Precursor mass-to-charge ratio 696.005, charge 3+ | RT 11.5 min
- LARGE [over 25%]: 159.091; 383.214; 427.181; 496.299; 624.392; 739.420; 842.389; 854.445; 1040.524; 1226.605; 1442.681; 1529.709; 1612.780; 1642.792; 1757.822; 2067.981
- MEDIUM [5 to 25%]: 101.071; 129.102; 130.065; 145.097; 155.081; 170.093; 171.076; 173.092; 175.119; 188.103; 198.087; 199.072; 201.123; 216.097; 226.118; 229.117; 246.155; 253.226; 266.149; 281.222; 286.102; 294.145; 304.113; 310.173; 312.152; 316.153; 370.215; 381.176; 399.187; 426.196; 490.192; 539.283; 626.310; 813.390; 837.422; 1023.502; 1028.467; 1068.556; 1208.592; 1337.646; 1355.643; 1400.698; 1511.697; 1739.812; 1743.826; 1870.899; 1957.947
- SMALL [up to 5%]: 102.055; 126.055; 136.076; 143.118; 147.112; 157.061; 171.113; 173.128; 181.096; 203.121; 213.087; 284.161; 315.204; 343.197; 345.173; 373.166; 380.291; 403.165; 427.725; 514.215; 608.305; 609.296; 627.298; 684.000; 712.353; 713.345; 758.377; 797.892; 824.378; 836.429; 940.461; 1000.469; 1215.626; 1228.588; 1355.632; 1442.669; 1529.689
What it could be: {"QSLDLSSEWWDDKLHAR": "50%", "QSLDISSEWWDDKLHAR": "50%"}
Observed mass: 2084.993 Da
Fragment ions for the first candidate: a1 at 101.071, imm E at 102.055, imm W at 159.091, int(SL-CO) at 173.128, y1 at 175.119, a2 at 188.103, b2-H2O at 198.087, b2-NH3 at 199.072, int(SL) at 201.123, b2 at 216.097, int(LD) at 229.117, y2 at 246.155, int(SSE-H2O) at 286.102, int(SSE) at 304.113, b3-NH3 at 312.152, int(WW-CO) at 345.173, y6++ at 370.215, int(WW) at 373.166, y3 at 383.214, b4-H2O at 426.196, b4-NH3 at 427.181, y7++ at 427.725, int(SSEW) at 490.192, y4 at 496.299, b5-H2O at 539.283, y5 at 624.392, b6-H2O at 626.310, b6-NH3 at 627.298, b7-H2O at 713.345, y6 at 739.420, y13-NH3++ at 813.390, y7-H2O at 836.429, y7-NH3 at 837.422, b8-H2O at 842.389, y7 at 854.445, y8-NH3 at 1023.502, b9-H2O at 1028.467, y8 at 1040.524, y9-H2O at 1208.592, y9 at 1226.605, y10-H2O at 1337.646, y10 at 1355.643, y11 at 1442.681, y12-H2O at 1511.697, y12 at 1529.709, y13 at 1642.792, y14-H2O at 1739.812, y14 at 1757.822, y15 at 1870.899, y16 at 1957.947

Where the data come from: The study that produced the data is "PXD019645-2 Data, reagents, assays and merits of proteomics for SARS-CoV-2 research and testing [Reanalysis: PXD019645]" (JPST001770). The proteins had been digested by trypsin. Spectra from Orbitrap Fusion Lumos.